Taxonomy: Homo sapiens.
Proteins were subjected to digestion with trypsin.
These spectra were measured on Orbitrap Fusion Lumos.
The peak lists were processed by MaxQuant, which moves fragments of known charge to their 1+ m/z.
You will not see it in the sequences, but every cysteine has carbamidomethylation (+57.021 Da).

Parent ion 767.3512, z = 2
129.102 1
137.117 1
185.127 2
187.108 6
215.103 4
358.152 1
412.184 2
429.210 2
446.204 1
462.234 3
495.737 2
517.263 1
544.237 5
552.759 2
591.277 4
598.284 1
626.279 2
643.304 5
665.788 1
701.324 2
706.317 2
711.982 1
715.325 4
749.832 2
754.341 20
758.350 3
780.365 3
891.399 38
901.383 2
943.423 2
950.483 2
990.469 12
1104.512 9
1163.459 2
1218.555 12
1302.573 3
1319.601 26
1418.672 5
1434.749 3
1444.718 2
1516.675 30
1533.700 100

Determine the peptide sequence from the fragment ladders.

For the precursor at m/z 767.3512 in charge state 2+, the neutral mass is 1532.688 Da.

y ladder (C-terminus first), start = water + proton (19.018):
y1 185.127: +166.109 = R(+10.01)
y3 462.234: +277.107 = tentatively N + Y, order unknown
y4 591.277: +129.043 = E
y5 754.341: +163.064 = Y
y6 891.399: +137.058 = H
y7 990.469: +99.070 = V
y8 1104.512: +114.043 = N
y9 1218.555: +114.043 = N
y10 1319.601: +101.046 = T
y11 1418.672: +99.071 = V
From the last y ion to the whole peptide (MH+): 115.02 = D

For the b series, read from the N-terminus and start from a proton (1.007):
b2 215.103: +214.096 = tentatively D + V, order unknown
b ion 544.237: +329.134 = an unassigned stretch
b ion 643.304: +99.067 = V
b ion 780.365: +137.061 = H
b ion 943.423: +163.058 = Y

The steps fix DVTNNVHYE[277.107 Da]R[+10.0083], where a mass stands for residues that they leave open.

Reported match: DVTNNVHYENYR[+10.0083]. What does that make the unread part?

NY weighs 277.106, for the gap of 277.107.
Total: 1532.688 Da calculated, 1532.688 Da from the precursor.

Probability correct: 0.99
Annotated peaks:
- precursor, 1533.700
- y6, 891.399
- y10, 1319.601
- y5, 754.341
- y9, 1218.555
- y7, 990.469
- y8, 1104.512
- a2, 187.108
- y11, 1418.672
- b5, 544.237
- b6, 643.304
- y4, 591.277
- b2, 215.103
- y3, 462.234
- precursor-H2O²⁺, 758.350
- b7, 780.365
- y10-NH3, 1302.573
- y1, 185.127
- b8, 943.423
- b6-NH3, 626.279
- y8²⁺, 552.759
- y11-NH3²⁺, 701.324
- internal-VTNN, 429.210
- y7²⁺, 495.737
- b4-H2O, 412.184
- y6²⁺, 446.204